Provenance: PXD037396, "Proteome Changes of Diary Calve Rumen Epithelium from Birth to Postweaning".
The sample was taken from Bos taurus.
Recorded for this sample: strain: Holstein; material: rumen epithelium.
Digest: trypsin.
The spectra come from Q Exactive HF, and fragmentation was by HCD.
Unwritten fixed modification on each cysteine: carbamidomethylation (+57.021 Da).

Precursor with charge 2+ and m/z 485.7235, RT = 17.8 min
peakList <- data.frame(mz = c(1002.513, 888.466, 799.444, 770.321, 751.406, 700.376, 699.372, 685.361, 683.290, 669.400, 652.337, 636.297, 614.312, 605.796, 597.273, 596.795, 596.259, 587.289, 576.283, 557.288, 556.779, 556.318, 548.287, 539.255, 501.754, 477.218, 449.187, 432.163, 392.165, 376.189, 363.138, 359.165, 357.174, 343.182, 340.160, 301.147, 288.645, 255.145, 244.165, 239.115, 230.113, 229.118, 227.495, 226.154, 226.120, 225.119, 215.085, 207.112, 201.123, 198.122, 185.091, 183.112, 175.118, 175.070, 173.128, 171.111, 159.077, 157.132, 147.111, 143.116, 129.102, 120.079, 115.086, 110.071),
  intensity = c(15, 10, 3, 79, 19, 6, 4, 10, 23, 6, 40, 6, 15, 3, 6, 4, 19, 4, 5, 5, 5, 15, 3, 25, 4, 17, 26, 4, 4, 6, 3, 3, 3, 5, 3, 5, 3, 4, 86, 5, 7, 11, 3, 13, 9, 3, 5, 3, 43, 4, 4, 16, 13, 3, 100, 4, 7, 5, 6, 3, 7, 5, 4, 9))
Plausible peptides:
#1 SLSSFGGCR (secure, 99%)
Mods: only the fixed ones; Matched intensity: 43%; Bond coverage: 7 of 8; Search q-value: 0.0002; Source protein: Keratin, type II cytoskeletal 78 (KRT78, A6QNX5); Protein positions: 34-42; Organism: Bos taurus; Observed mass: 969.432 Da
Assigned peaks:
| m/z | ion |
|---|---|
| 173.128 | a2 |
| 770.321 | y7 |
| 201.123 | b2 |
| 449.187 | y4 |
| 683.290 | y6 |
| 596.259 | y5 |
| 183.112 | b2-H2O |
| 175.118 | y1 |
| 636.297 | b7 |
| 120.079 | imm. F |
| 392.165 | y3 |
| 432.163 | y4-NH3 |
| 175.070 | internal-SS |
| 357.174 | b4-H2O |